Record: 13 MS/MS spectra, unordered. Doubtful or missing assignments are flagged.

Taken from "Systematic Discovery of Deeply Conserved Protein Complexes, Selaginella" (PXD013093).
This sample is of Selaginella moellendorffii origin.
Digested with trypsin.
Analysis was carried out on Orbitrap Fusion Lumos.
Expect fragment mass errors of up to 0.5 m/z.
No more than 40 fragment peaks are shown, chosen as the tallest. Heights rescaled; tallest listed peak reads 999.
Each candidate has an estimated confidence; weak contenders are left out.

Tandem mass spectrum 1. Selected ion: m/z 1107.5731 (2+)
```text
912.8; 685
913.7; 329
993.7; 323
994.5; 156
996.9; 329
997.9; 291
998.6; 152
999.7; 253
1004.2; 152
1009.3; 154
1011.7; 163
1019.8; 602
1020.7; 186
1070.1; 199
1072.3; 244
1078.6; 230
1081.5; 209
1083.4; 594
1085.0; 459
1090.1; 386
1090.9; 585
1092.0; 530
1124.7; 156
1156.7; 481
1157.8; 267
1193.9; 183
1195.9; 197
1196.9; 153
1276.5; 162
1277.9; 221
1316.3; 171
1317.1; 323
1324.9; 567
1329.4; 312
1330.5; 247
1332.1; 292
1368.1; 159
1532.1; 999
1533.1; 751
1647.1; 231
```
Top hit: IDLLLDPGTWAPLDETM(ox)VAK
Estimated confidence: 0.85
Other contenders: n/a
Assignments:
```text
912.8; 685 ?
913.7; 329 ?
993.7; 323 y18++
994.5; 156 ?
996.9; 329 ?
997.9; 291 ?
998.6; 152 ?
999.7; 253 ?
1004.2; 152 ?
1009.3; 154 ?
1011.7; 163 ?
1019.8; 602 y9
1020.7; 186 y9 iso1
1070.1; 199 ?
1072.3; 244 ?
1078.6; 230 ?
1081.5; 209 ?
1083.4; 594 ?
1085.0; 459 ?
1090.1; 386 ?
1090.9; 585 y10
1092.0; 530 ?
1124.7; 156 b10
1156.7; 481 ?
1157.8; 267 ?
1193.9; 183 ?
1195.9; 197 b11
1196.9; 153 b11 iso1
1276.5; 162 ?
1277.9; 221 ?
1316.3; 171 ?
1317.1; 323 ?
1324.9; 567 ?
1329.4; 312 ?
1330.5; 247 ?
1332.1; 292 ?
1368.1; 159 ?
1532.1; 999 y14
1533.1; 751 y14 iso1
1647.1; 231 y15
```

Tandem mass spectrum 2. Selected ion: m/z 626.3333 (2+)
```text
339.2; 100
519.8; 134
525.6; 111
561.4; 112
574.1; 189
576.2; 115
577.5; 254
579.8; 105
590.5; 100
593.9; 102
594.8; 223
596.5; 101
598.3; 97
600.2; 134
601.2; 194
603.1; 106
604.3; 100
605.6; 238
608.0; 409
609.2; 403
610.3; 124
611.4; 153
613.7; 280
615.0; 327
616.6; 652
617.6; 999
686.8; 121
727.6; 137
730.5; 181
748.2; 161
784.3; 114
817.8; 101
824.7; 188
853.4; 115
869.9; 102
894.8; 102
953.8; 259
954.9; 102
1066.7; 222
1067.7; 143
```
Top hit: GKLEEAVSFGSK
Estimated confidence: 0.55
Other contenders: n/a
Assignments:
```text
339.2; 100 ?
519.8; 134 ?
525.6; 111 y5
561.4; 112 ?
574.1; 189 ?
576.2; 115 ?
577.5; 254 ?
579.8; 105 ?
590.5; 100 ?
593.9; 102 ?
594.8; 223 ?
596.5; 101 ?
598.3; 97 ?
600.2; 134 ?
601.2; 194 ?
603.1; 106 ?
604.3; 100 ?
605.6; 238 ?
608.0; 409 ?
609.2; 403 ?
610.3; 124 ?
611.4; 153 b6-NH3
613.7; 280 ?
615.0; 327 ?
616.6; 652 ?
617.6; 999 parent-H2O++
686.8; 121 ?
727.6; 137 b7
730.5; 181 ?
748.2; 161 ?
784.3; 114 ?
817.8; 101 ?
824.7; 188 y8
853.4; 115 ?
869.9; 102 ?
894.8; 102 ?
953.8; 259 y9
954.9; 102 y9 iso1
1066.7; 222 y10
1067.7; 143 y10 iso1
```

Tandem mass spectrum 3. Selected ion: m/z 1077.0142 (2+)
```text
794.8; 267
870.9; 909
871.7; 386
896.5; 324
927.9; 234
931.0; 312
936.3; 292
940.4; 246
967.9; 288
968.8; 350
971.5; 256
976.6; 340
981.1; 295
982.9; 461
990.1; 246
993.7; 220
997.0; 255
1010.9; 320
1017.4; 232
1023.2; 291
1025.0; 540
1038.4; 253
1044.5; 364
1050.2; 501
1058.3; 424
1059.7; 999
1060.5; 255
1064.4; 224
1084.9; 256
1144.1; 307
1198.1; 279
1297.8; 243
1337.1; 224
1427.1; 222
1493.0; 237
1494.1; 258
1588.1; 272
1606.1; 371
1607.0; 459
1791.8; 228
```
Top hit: EGLPFHDFSFSDIIGQSVAS
Estimated confidence: 0.55
Other contenders: n/a
Assignments:
```text
794.8; 267 ?
870.9; 909 ?
871.7; 386 ?
896.5; 324 ?
927.9; 234 y17++
931.0; 312 ?
936.3; 292 ?
940.4; 246 ?
967.9; 288 ?
968.8; 350 ?
971.5; 256 ?
976.6; 340 y10
981.1; 295 ?
982.9; 461 ?
990.1; 246 ?
993.7; 220 ?
997.0; 255 ?
1010.9; 320 ?
1017.4; 232 ?
1023.2; 291 ?
1025.0; 540 ?
1038.4; 253 ?
1044.5; 364 ?
1050.2; 501 ?
1058.3; 424 ?
1059.7; 999 ?
1060.5; 255 ?
1064.4; 224 ?
1084.9; 256 ?
1144.1; 307 ?
1198.1; 279 ?
1297.8; 243 ?
1337.1; 224 ?
1427.1; 222 ?
1493.0; 237 ?
1494.1; 258 ?
1588.1; 272 ?
1606.1; 371 ?
1607.0; 459 ?
1791.8; 228 ?
```

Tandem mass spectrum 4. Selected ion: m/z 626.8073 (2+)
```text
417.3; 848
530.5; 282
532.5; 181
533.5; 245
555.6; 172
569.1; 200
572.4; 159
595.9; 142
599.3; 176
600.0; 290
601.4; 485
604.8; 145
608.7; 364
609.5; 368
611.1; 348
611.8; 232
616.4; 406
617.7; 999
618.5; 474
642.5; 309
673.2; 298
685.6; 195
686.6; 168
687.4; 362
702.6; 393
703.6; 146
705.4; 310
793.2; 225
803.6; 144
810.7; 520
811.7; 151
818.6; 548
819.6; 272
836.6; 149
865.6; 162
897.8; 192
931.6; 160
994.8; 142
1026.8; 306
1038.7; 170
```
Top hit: EEEYTAILER
Estimated confidence: 0.95
Other contenders: n/a
Assignments:
```text
417.3; 848 y3
530.5; 282 y4
532.5; 181 ?
533.5; 245 ?
555.6; 172 ?
569.1; 200 ?
572.4; 159 ?
595.9; 142 ?
599.3; 176 ?
600.0; 290 ?
601.4; 485 y5
604.8; 145 ?
608.7; 364 ?
609.5; 368 ?
611.1; 348 ?
611.8; 232 ?
616.4; 406 ?
617.7; 999 parent-H2O++
618.5; 474 ?
642.5; 309 ?
673.2; 298 ?
685.6; 195 ?
686.6; 168 ?
687.4; 362 ?
702.6; 393 y6
703.6; 146 y6 iso1
705.4; 310 b6-H2O
793.2; 225 ?
803.6; 144 ?
810.7; 520 ?
811.7; 151 ?
818.6; 548 ?
819.6; 272 ?
836.6; 149 b7
865.6; 162 y7
897.8; 192 ?
931.6; 160 b8-H2O
994.8; 142 y8
1026.8; 306 ?
1038.7; 170 ?
```

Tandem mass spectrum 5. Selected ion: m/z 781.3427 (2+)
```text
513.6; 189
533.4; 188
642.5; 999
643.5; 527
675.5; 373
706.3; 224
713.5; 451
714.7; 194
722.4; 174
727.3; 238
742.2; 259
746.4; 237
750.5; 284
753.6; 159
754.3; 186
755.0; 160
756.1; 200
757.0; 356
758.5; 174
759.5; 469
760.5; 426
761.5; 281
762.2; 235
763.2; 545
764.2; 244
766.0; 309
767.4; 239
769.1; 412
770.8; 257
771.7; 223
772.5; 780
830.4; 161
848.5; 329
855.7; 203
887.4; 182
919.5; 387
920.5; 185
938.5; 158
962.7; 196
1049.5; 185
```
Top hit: DVEQQDTAAANEDR
Estimated confidence: 0.45
Other contenders: n/a
Assignments:
```text
513.6; 189 ?
533.4; 188 y4
642.5; 999 ?
643.5; 527 ?
675.5; 373 y6
706.3; 224 ?
713.5; 451 ?
714.7; 194 ?
722.4; 174 ?
727.3; 238 ?
742.2; 259 ?
746.4; 237 y7
750.5; 284 ?
753.6; 159 ?
754.3; 186 ?
755.0; 160 ?
756.1; 200 ?
757.0; 356 ?
758.5; 174 ?
759.5; 469 ?
760.5; 426 ?
761.5; 281 ?
762.2; 235 ?
763.2; 545 ?
764.2; 244 ?
766.0; 309 ?
767.4; 239 ?
769.1; 412 ?
770.8; 257 ?
771.7; 223 ?
772.5; 780 parent-H2O++
830.4; 161 y8-NH3
848.5; 329 ?
855.7; 203 ?
887.4; 182 b8
919.5; 387 ?
920.5; 185 ?
938.5; 158 ?
962.7; 196 ?
1049.5; 185 ?
```

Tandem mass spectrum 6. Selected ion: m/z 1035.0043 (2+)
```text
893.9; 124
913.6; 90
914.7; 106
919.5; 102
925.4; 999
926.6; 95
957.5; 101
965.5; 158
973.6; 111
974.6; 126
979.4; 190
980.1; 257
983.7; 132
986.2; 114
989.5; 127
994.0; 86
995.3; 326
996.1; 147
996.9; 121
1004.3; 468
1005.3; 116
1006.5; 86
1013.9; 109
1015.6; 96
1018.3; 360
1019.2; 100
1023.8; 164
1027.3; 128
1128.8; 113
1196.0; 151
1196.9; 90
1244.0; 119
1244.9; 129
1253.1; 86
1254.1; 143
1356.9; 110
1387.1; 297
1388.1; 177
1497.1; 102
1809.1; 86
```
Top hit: none found

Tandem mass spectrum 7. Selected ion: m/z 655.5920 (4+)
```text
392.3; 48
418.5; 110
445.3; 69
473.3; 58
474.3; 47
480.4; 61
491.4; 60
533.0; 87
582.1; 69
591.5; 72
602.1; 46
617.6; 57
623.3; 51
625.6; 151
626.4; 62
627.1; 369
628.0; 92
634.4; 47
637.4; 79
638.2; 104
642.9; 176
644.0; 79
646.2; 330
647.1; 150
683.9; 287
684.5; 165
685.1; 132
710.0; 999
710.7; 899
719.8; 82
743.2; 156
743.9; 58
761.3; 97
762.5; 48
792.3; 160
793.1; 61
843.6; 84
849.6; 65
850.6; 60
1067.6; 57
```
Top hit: unknown

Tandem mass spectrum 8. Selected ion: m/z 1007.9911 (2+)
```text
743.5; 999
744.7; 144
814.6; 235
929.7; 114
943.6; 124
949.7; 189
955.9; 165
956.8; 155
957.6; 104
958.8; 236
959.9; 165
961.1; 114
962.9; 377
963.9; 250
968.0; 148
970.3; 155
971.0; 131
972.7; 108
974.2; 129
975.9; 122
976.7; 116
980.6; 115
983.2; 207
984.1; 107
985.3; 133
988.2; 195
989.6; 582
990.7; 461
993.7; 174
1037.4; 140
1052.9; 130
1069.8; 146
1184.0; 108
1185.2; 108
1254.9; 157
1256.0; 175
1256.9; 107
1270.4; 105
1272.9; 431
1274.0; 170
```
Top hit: IASQSQSGSAAAAAAPPDEASK
Estimated confidence: 0.50
Other contenders: n/a
Assignments:
```text
743.5; 999 y7
744.7; 144 y7 iso1
814.6; 235 y8
929.7; 114 ?
943.6; 124 ?
949.7; 189 ?
955.9; 165 ?
956.8; 155 ?
957.6; 104 ?
958.8; 236 ?
959.9; 165 ?
961.1; 114 ?
962.9; 377 ?
963.9; 250 ?
968.0; 148 ?
970.3; 155 ?
971.0; 131 ?
972.7; 108 ?
974.2; 129 ?
975.9; 122 ?
976.7; 116 ?
980.6; 115 ?
983.2; 207 ?
984.1; 107 ?
985.3; 133 ?
988.2; 195 ?
989.6; 582 ?
990.7; 461 ?
993.7; 174 ?
1037.4; 140 ?
1052.9; 130 ?
1069.8; 146 ?
1184.0; 108 ?
1185.2; 108 ?
1254.9; 157 ?
1256.0; 175 ?
1256.9; 107 ?
1270.4; 105 ?
1272.9; 431 b15
1274.0; 170 b15 iso1
```

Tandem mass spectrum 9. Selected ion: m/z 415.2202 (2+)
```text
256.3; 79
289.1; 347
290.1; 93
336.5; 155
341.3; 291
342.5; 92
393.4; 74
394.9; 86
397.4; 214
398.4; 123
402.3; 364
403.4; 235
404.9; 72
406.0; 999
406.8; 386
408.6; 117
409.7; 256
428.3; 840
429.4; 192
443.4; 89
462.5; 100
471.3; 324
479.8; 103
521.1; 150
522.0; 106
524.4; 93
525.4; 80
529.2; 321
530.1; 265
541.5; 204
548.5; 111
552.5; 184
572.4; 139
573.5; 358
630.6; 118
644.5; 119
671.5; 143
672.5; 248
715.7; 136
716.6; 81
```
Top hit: no peptide assigned

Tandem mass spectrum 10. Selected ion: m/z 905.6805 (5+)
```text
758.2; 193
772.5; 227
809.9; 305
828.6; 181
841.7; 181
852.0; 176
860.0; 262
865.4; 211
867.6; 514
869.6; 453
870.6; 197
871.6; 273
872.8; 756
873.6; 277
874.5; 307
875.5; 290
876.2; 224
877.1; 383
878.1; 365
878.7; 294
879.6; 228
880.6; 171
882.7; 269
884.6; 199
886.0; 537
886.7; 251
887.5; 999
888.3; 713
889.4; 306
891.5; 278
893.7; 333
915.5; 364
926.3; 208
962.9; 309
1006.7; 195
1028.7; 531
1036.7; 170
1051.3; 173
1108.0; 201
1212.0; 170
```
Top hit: unassigned

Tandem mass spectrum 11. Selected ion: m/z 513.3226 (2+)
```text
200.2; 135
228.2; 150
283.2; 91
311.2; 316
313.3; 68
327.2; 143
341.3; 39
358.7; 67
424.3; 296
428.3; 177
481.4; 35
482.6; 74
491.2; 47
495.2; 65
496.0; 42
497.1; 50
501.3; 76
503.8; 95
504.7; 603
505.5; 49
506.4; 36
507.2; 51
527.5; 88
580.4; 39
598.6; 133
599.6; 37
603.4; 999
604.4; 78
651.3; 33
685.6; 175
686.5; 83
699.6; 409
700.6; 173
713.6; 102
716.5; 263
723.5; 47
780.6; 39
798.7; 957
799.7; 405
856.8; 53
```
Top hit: NIVTAPAIVK
Estimated confidence: 0.80
Other contenders: n/a
Assignments:
```text
200.2; 135 a2
228.2; 150 b2
283.2; 91 ?
311.2; 316 ?
313.3; 68 ?
327.2; 143 b3
341.3; 39 ?
358.7; 67 ?
424.3; 296 ?
428.3; 177 b4
481.4; 35 b5-H2O
482.6; 74 ?
491.2; 47 ?
495.2; 65 ?
496.0; 42 ?
497.1; 50 ?
501.3; 76 ?
503.8; 95 ?
504.7; 603 parent-H2O++
505.5; 49 ?
506.4; 36 ?
507.2; 51 ?
527.5; 88 y5
580.4; 39 y6-H2O
598.6; 133 y6
599.6; 37 y6 iso1
603.4; 999 ?
604.4; 78 ?
651.3; 33 ?
685.6; 175 ?
686.5; 83 ?
699.6; 409 y7
700.6; 173 y7 iso1
713.6; 102 ?
716.5; 263 ?
723.5; 47 ?
780.6; 39 ?
798.7; 957 y8
799.7; 405 y8 iso1
856.8; 53 ?
```

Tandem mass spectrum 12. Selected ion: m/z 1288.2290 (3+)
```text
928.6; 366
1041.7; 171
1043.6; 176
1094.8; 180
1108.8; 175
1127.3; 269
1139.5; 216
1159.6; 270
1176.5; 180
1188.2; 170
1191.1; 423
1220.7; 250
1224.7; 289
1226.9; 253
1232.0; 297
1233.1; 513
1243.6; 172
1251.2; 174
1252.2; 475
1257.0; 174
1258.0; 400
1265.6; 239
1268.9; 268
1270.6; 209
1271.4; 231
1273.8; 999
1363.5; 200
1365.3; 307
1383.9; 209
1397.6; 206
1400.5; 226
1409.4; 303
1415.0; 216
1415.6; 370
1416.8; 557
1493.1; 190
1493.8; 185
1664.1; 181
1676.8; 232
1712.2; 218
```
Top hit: no reliable match

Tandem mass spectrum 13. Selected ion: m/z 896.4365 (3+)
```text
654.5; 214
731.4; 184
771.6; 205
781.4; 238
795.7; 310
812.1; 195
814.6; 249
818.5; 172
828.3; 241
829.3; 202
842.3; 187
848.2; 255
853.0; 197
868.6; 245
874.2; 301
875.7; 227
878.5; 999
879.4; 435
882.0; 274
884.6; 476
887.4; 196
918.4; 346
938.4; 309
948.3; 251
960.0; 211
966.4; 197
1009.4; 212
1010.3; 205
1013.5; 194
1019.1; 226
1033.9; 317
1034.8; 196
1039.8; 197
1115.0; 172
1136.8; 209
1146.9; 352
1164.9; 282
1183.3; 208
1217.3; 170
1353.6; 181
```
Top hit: ELEEVDSEVDAMEGGGARGSPGVLKR
Estimated confidence: 0.65
Other contenders: n/a
Assignments:
```text
654.5; 214 ?
731.4; 184 ?
771.6; 205 ?
781.4; 238 ?
795.7; 310 b15++
812.1; 195 ?
814.6; 249 ?
818.5; 172 ?
828.3; 241 ?
829.3; 202 ?
842.3; 187 ?
848.2; 255 ?
853.0; 197 ?
868.6; 245 ?
874.2; 301 ?
875.7; 227 ?
878.5; 999 ?
879.4; 435 ?
882.0; 274 ?
884.6; 476 ?
887.4; 196 ?
918.4; 346 ?
938.4; 309 b18++
948.3; 251 ?
960.0; 211 ?
966.4; 197 b19++
1009.4; 212 ?
1010.3; 205 ?
1013.5; 194 ?
1019.1; 226 ?
1033.9; 317 ?
1034.8; 196 ?
1039.8; 197 ?
1115.0; 172 ?
1136.8; 209 b23++ or y12-H2O
1146.9; 352 ?
1164.9; 282 ?
1183.3; 208 ?
1217.3; 170 ?
1353.6; 181 ?
```